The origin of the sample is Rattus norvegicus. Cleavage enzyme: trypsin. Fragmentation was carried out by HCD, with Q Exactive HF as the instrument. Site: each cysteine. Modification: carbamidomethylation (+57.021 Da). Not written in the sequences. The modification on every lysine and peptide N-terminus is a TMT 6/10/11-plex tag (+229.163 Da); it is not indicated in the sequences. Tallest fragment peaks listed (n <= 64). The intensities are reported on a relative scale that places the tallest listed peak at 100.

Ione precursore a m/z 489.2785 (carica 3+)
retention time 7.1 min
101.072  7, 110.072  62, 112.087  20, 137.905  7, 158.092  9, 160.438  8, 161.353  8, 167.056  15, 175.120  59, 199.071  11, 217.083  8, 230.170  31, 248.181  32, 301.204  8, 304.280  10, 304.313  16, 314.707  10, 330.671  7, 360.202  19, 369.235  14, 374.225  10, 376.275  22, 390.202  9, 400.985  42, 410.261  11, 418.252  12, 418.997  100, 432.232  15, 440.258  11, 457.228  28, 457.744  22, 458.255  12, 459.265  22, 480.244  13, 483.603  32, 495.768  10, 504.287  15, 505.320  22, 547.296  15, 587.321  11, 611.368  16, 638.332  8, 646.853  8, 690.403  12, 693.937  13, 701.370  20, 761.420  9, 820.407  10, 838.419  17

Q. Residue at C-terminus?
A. Arginine, R.

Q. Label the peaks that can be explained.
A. 101.072 -> imm(Q); 110.072 -> imm(H); 112.087 -> imm(R-NH3); 158.092 -> y(1)-NH3; 175.120 -> y(1); 230.170 -> intact tag; 314.707 -> b(3) 2+; 360.202 -> y(3); 374.225 -> b(4)-H2O 2+; 440.258 -> b(5) 2+; 459.265 -> y(4); 483.603 -> precursor-NH3 3+; 495.768 -> b(6)-NH3 2+; 504.287 -> b(6) 2+; 587.321 -> y(5); 611.368 -> b(3)-NH3; 701.370 -> y(6); 838.419 -> y(7)

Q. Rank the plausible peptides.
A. RIEHNQVANR
Assignment confidence: 0.99

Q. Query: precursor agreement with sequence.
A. A theoretical m/z of 489.2777 puts the error at +1.7 ppm.